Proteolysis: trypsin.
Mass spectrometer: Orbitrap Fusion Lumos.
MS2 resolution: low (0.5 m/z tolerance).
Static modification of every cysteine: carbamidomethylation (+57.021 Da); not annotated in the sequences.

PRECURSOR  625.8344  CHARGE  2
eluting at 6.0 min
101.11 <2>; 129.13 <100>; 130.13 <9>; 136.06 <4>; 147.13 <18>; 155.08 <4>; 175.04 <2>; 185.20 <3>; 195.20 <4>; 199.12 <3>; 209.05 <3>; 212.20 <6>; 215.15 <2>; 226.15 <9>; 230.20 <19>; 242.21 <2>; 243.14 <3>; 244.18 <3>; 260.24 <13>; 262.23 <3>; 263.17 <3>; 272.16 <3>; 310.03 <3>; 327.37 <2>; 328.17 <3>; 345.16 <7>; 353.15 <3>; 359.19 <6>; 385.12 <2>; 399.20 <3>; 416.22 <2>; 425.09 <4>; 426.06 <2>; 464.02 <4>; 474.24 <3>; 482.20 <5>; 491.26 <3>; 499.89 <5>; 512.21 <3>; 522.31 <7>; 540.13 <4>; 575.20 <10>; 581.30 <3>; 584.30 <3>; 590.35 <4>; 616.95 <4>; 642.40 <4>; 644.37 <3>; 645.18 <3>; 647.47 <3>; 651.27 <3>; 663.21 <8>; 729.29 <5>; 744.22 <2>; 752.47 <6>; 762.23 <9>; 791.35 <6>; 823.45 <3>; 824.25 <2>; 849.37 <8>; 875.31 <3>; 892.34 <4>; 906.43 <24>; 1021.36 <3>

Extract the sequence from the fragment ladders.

A precursor at m/z 625.8344 with charge 2+ means a neutral mass of 1249.654 Da.

Reading the y ions from the C-terminus, with water plus a proton (19.018) as the start:
y1 147.13: +128.11 = K/Q
y2 260.24: +113.11 = L/I
y3 359.19: +98.95 = V
y4 522.31: +163.12 = Y
y5 651.27: +128.96 = E
y6 752.47: +101.20 = T
y7 849.37: +96.90 = P
y8 906.43: +57.06 = G
Last y ion to MH+: 344.23 = a stretch that the mass alone does not identify

With a proton (1.007) as the starting point, the b ladder from the N-terminus reads:
b2 230.20: +229.19 = a gap, perhaps D + N, or K/Q + T
b3 345.16: +114.96 = D
b ion 729.29: +384.13 = a stretch that the mass alone does not identify
b ion 892.34: +163.05 = Y
How far from the last b ion to MH+ minus water? 340.31 = a stretch that the mass alone does not identify

What the steps support is <gap 229.19>DGPTEYVL(K/Q); they leave the rest open. Mass does not tell L from I, so L stands for either.

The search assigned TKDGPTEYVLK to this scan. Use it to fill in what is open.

229.19 Da is TK, whose residues add up to 229.143.
The peptide's calculated mass is 1249.655 Da.

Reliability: 99%
Matched peaks: 147.13 is y1, 260.24 is y2, 359.19 is y3, 522.31 is y4, 651.27 is y5, 752.47 is y6, 849.37 is y7, 906.43 is y8, 575.20 is y10++, 230.20 is b2, 345.16 is b3, 729.29 is b7, 892.34 is b8, 129.13 is y1-H2O, 242.21 is y2-H2O, 243.14 is y2-NH3, 212.20 is b2-H2O, 328.17 is b3-NH3, 385.12 is b4-NH3, 482.20 is b5-NH3, 875.31 is b8-NH3, 136.06 is Imm-Y